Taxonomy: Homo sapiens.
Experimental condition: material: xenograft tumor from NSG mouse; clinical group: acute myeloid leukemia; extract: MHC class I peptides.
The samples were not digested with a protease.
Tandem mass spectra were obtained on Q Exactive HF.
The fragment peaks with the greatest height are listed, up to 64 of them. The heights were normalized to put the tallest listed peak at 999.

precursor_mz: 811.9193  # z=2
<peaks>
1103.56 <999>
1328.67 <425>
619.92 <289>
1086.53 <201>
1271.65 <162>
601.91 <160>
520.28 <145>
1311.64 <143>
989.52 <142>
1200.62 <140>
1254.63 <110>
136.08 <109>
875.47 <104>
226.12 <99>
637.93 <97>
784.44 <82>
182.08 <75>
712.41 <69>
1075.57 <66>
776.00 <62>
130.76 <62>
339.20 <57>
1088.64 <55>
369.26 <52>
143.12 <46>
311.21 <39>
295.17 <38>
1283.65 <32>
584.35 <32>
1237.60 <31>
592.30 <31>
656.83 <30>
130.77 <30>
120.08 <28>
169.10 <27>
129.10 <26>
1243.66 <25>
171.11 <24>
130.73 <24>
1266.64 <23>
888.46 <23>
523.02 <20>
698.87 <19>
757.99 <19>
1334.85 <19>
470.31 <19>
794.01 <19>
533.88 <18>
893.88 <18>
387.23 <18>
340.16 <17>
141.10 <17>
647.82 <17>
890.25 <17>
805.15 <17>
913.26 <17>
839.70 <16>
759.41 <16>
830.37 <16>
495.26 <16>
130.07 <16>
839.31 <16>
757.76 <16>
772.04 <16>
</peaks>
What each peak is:
y1	182.08
y2	295.17
y5	520.28
b3	369.26
b4	470.31
b5	584.35
b6	712.41
b7	875.47
b8	989.52
b8++	495.26
b9	1103.56
b10	1200.62
b11	1271.65
b12	1328.67
b9-NH3	1086.53
b10-NH3++	592.30
b11-NH3	1254.63
b12-NH3	1311.64
a9	1075.57
a11	1243.66
internal PA-CO	141.10
internal GL-CO	143.12
internal PA	169.10
internal GL	171.11
internal PAG	226.12
internal PAGL	339.20
internal NPAG	340.16
immonium Y	136.08
Sequence: RVITNQYNNPAGLY
Match confidence: 99%
Calculated monoisotopic mass: 1621.8213 Da | Bonds covered: 11 of 13 | Source protein: PDZ and LIM domain protein 1 (PDLIM1, O00151) | Species: Homo sapiens | Observed mass: 1621.824 Da